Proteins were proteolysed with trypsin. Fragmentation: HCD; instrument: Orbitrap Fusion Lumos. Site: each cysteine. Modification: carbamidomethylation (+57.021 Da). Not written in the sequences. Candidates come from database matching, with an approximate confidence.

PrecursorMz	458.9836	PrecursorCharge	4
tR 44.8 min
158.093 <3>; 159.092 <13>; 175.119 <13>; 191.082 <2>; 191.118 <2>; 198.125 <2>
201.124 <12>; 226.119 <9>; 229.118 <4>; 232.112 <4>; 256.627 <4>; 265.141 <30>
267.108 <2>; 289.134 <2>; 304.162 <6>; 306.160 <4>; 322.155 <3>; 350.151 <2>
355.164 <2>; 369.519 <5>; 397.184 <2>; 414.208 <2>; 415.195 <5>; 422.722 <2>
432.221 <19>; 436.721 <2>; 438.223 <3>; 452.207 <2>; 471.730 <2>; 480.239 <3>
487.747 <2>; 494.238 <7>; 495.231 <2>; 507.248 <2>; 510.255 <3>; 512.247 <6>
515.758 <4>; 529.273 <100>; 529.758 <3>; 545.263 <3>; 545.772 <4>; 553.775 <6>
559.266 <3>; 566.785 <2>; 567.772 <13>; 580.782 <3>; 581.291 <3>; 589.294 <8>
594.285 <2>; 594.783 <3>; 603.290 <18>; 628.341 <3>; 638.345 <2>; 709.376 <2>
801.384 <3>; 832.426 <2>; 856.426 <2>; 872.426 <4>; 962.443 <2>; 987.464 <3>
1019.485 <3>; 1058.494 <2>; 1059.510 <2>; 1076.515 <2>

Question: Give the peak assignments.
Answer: 158.093 y1-NH3 | 159.092 immonium W | 175.119 y1 | 226.119 b2-H2O | 256.627 y4-NH3 2+ | 265.141 y4 2+ | 267.108 int. HE | 304.162 y2 | 306.160 y5-NH3 2+ | 322.155 int. YW-CO | 350.151 int. YW | 355.164 int. PQE | 414.208 y3-H2O | 415.195 y3-NH3 | 432.221 y3 | 494.238 b7 2+ | 512.247 y4-NH3 | 529.273 y4 | 567.772 b8 2+ | 589.294 y9-H2O 2+ | 594.285 b9-H2O 2+ | 594.783 b9-NH3 2+ | 603.290 b9 2+ | 628.341 y5 | 801.384 b6 | 987.464 b7

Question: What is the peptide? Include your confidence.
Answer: {"DKKHEYWFAVPQER": "99%"}

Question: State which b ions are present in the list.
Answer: b6, b7, b8 and b9.

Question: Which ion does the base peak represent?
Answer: Assignment for m/z 529.273: y4, i.e. the last 4 residues (PQER), charge 1+.